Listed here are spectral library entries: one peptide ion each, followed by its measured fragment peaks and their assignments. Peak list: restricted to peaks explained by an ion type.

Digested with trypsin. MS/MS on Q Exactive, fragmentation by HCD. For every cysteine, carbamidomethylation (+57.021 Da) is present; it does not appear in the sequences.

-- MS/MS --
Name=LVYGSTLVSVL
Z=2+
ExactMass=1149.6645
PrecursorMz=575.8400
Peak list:
185.165		100 a2
213.160		32 b2
231.171		30 y2
290.115		12 int(YGS-H2O)
300.191		5 y3-H2O
308.126		8 int(YGS)
433.249		9 b4
502.262		6 b5-H2O
603.312		32 b6-H2O
621.322		22 b6
716.393		10 b7-H2O
734.417		7 b7
Posterior probability: 99%

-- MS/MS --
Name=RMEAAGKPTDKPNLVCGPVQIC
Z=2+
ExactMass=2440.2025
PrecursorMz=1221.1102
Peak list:
197.129		5 int(PV)
212.103		9 int(PN)
315.111		9 int(CGP)
325.187		32 int(PNL)
382.209		13 int(GPVQ)
389.200		4 a3
402.178		8 y3-H2O
414.180		5 int(VCGP)
417.192		16 b3
420.195		5 y3
424.257		4 int(PNLV)
488.228		4 b4
542.239		14 b5-NH3
559.264		5 b5
633.313		17 b12-NH3 2+
727.358		16 b7-NH3
744.381		77 b7
804.929		13 b15 2+
833.364		10 y7
1040.489		21 b10-NH3
1057.510		100 b10
1075.545		16 b20 2+
1167.583		4 b11-H2O
1185.605		43 b11
1384.695		5 y12
1396.697		5 b13
1509.787		11 b14
1580.861		21 a15
1608.850		17 b15
1697.832		9 y15
Posterior probability: 99%